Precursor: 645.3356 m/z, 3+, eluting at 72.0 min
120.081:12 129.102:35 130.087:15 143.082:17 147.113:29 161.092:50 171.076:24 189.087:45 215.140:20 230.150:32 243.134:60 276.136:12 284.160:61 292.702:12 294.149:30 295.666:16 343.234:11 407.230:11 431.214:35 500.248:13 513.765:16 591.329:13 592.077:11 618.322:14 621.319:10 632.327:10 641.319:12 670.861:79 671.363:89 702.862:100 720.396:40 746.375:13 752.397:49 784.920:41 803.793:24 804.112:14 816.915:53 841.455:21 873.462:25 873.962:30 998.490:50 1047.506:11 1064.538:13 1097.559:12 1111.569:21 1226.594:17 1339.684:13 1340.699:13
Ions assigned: 147.113 is y1 +K, 294.149 is y2 +M[Oxidation], 407.230 is y3 +I, 702.862 is y12++, 752.397 is y13++ +V, 816.915 is y14++ +E, 873.462 is y15++ +L, 189.087 is b2 +ST, 431.214 is b4 +LE, 129.102 is y1-H2O, 130.087 is y1-NH3, 230.150 is y2-CH4SO, 276.136 is y2-H2O, 343.234 is y3-CH4SO, 632.327 is y6-CH4SO, 670.861 is y12-CH4SO++, 720.396 is y13-CH4SO++, 784.920 is y14-CH4SO++, 841.455 is y15-CH4SO++, 171.076 is b2-H2O, 284.160 is b3-H2O, 161.092 is a2, 671.363 is y12-CH4SO++ M+1, 873.962 is y15++ M+1
Call: STLEVPERVLNSSDIM[Oxidation]K [90%]
Modified residues: oxidation on M16
Chemical formula: C81H140N22O30S
Theoretical neutral mass: 1932.9826 Da
Precursor error: +1.2 ppm
Explained intensity: 68%
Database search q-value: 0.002
Precursor neutral mass: 1932.985 Da
Order not fixed by the main ion series: S1-T2, P6-D14

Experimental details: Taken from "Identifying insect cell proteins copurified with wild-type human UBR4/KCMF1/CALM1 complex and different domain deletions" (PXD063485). Organism: Trichoplusia ni. Recorded for this sample: strain: High Five cells; material: purified recombinant human UBR4/KCMF1/CALM1 complex with copurified insect proteins; extract: HisTrap affinity and size-exclusion purification. The peptides result from digestion with trypsin. The spectra come from Orbitrap Exploris 480, and fragmentation was by HCD.